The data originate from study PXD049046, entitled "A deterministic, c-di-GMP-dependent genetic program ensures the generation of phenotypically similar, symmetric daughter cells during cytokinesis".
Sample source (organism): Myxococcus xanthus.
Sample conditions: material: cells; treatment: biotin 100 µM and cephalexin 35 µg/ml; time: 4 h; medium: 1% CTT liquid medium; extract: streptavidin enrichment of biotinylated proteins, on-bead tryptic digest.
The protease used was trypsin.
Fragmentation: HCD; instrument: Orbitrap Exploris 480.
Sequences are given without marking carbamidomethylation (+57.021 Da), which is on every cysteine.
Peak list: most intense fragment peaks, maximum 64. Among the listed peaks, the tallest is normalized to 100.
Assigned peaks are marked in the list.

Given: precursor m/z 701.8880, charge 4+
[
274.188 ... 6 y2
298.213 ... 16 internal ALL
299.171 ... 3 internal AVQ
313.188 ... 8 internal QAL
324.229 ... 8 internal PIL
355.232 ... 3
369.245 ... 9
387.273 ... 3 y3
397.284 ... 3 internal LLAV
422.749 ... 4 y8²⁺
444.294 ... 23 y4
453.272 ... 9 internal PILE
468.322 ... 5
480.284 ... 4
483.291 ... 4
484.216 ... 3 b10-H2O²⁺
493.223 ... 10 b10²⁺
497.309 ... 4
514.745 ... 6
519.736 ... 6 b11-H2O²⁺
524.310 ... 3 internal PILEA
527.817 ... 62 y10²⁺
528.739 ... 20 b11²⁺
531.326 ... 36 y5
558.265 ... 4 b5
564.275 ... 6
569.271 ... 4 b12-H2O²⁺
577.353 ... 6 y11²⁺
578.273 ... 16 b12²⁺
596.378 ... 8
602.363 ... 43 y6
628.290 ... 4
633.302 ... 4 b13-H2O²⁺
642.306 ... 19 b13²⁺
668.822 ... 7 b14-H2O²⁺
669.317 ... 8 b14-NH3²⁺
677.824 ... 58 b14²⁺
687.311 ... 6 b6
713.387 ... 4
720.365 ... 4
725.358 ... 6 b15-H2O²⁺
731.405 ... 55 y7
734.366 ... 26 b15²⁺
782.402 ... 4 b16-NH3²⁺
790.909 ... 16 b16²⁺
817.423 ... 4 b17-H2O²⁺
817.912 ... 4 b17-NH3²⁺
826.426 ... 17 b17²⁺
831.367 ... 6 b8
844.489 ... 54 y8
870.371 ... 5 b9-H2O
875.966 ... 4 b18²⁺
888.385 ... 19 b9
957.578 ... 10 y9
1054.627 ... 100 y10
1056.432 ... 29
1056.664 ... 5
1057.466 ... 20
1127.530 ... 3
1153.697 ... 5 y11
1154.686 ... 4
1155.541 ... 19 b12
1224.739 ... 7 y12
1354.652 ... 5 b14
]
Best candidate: GVTHYEGSGPAVQALLAVPILEASGLVR [99%]
Modifications: none; Chemical formula: C126H206N34O38; Calculated monoisotopic mass: 2803.5232 Da; Intensity explained: 86%; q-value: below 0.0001; Residues whose order the peaks leave open: G1-Y5, G7-S8, V27-R28